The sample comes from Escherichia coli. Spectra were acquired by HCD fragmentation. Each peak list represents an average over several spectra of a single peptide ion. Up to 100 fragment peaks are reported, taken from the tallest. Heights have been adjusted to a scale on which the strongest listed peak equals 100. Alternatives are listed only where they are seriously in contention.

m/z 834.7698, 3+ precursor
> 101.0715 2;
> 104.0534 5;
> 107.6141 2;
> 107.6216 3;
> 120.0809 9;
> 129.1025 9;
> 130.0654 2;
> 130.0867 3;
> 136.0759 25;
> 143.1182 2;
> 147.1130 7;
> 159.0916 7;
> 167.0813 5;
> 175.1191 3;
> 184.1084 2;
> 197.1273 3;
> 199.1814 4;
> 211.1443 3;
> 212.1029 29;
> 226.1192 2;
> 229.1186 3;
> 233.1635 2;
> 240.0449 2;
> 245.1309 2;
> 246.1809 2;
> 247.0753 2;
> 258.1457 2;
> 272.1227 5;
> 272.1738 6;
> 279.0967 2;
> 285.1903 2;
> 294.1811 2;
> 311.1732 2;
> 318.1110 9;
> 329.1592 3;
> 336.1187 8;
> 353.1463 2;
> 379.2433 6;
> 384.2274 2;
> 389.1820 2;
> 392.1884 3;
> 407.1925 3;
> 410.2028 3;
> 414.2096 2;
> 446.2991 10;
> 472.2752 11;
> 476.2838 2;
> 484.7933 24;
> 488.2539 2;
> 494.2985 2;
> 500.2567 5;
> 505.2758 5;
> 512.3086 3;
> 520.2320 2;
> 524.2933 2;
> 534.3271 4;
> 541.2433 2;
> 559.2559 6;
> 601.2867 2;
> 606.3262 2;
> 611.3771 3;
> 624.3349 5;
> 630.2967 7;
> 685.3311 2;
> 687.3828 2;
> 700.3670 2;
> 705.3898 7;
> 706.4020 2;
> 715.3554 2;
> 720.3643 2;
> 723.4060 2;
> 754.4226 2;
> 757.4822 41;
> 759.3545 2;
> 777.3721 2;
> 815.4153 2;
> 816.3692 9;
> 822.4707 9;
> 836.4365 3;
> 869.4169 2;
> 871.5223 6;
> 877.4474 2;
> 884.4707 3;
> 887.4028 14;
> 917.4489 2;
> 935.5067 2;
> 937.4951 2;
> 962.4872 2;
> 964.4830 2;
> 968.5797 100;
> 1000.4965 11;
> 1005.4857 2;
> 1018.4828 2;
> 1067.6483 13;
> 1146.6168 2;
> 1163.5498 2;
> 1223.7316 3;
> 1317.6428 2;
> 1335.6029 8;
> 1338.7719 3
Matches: {"MDAAGLAWAIYDGVVPN(deam)PTITVVK": 0.99}
Formula: C115H180N26O34S
Taxon: Escherichia coli
Identified fragments:
104.0534 → imm M
129.1025 → y1-H2O
130.0867 → y1-NH3
136.0759 → imm Y
147.1130 → y1
159.0916 → imm W
246.1809 → y2
247.0753 → b2
272.1227 → int. DGV
318.1110 → b3
329.1592 → int. AWA
336.1187 → int. YDG
379.2433 → y7 2+
446.2991 → y4
476.2838 → y9-H2O 2+
512.3086 → int. PTITV
541.2433 → b6-H2O
559.2559 → b6
611.3771 → int. PTITVV
630.2967 → b7
757.4822 → y7
816.3692 → b8
887.4028 → b9
1000.4965 → b10
1163.5498 → b11
1335.6029 → b13